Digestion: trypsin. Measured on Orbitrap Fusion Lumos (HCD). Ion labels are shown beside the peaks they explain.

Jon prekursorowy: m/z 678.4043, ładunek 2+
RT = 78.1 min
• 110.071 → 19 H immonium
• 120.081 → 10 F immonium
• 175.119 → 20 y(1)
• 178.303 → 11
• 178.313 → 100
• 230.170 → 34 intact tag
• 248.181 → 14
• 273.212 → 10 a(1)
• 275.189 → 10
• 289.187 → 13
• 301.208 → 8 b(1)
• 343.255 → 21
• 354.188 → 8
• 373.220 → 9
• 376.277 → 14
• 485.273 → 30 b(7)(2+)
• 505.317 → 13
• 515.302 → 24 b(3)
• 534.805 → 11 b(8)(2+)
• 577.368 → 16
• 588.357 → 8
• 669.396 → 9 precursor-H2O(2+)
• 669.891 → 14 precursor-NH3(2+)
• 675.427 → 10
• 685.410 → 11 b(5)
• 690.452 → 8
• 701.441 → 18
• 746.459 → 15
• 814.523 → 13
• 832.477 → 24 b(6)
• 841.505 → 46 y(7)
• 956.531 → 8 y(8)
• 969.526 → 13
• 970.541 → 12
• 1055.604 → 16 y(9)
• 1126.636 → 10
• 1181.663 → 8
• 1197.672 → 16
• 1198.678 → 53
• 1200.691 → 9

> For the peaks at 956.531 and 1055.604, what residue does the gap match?
Delta = 99.073; match: valine (V) (residue mass 99.068).

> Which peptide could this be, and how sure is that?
{"[+229.1629]-AVDGIFHVLR": "secure, 99%"}
Probable second peptide in the scan: [+229.1629]-GVTTIIGGGDSVAAVEK[+229.1629] (3+, m/z 678.06): y(1) 376.277, y(2) 505.317, b(4) 588.357, y(4) 675.427, b(5) 701.441, y(5) 746.459, b(6) 814.523